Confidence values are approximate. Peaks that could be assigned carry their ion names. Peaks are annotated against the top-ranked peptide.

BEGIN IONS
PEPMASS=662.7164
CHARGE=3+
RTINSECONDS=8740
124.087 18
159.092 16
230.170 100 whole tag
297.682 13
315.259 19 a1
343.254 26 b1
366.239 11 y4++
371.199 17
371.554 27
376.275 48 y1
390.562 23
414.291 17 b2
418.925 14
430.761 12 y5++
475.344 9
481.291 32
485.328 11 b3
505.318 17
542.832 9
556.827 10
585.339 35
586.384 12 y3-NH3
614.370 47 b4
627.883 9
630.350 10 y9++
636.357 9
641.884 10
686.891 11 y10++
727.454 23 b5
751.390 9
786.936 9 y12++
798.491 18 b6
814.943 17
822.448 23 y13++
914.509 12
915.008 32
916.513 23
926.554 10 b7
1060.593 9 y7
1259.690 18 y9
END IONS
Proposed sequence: (tmt)-IAAEIAQAEEQARK(tmt)
Certainty: firm, 99%
Molecular formula: C80[13C]8H150N22[15N]2O27; Theoretical neutral mass: 1985.1311 Da; Mass error: -1.9 ppm; Cleavages seen: 10 of 13; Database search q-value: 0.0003; Protein match: SWI/SNF-related matrix-associated actin-dependent regulator of chromatin subfamily E member 1 (SMARCE1, Q969G3); Residues: 285-298; Order not shown by the fragments: A8-E9, Q11-R13

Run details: Taxonomy: Homo sapiens. The sample: material: lung tissue; clinical group: never-smoker lung adenocarcinoma without EGFR or ALK alteration; extract: tryptic peptides, high-pH reversed-phase fraction, global proteome; fraction: 12. Proteolysis was carried out with trypsin. How were the spectra acquired? On Q Exactive, using HCD.